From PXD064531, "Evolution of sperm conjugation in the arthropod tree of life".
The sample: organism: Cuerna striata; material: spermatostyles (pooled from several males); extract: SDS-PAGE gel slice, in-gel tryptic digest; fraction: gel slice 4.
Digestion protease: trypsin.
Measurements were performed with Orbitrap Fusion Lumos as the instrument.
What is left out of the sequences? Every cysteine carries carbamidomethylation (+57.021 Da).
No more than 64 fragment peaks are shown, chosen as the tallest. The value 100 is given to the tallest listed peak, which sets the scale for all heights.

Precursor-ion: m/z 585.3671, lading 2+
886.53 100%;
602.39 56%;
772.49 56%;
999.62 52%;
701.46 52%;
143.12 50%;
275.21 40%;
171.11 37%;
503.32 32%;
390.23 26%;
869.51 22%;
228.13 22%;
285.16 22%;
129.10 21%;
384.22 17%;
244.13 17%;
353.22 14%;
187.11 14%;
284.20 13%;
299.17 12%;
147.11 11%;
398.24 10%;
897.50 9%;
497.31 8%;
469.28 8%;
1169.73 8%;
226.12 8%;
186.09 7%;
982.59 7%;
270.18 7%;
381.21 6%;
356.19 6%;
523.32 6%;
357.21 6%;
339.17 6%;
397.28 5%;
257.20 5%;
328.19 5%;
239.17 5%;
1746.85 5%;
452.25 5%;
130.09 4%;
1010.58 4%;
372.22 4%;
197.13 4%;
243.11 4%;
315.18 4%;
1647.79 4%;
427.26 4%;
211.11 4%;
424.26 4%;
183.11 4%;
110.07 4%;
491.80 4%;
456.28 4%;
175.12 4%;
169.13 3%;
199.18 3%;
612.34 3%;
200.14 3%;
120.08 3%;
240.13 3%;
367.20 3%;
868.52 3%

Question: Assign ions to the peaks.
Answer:
y8	886.53
y5	602.39
y7	772.49
y9	999.62
y6	701.46
a2	143.12
y2	275.21
b2	171.11
y4	503.32
y3	390.23
y8-NH3	869.51
LN internal	228.13
NAV internal	285.16
y1-H2O	129.10
NAVV internal	384.22
DK internal	244.13
b3	284.20
LNA internal	299.17
y1	147.11
b4	398.24
b5	469.28
precursor	1169.73
NA internal	186.09
y9-NH3	982.59
AVV internal	270.18
b4-NH3	381.21
IDK internal	357.21
y2-H2O	257.20
VID internal	328.19
b5-NH3	452.25
y1-NH3	130.09
y3-H2O	372.22
VVID internal	427.26
y9-NH3^2	491.80
VIDK internal	456.28
LN-CO internal	200.14
y8-H2O	868.52

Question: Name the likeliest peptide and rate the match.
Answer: GLLNAVVIDKK (0.99)

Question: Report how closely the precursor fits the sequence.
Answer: The m/z should be 585.3663 in theory, so the error is +1.4 ppm.

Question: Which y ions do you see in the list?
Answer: y1, y2, y3, y4, y5, y6, y7, y8 and y9.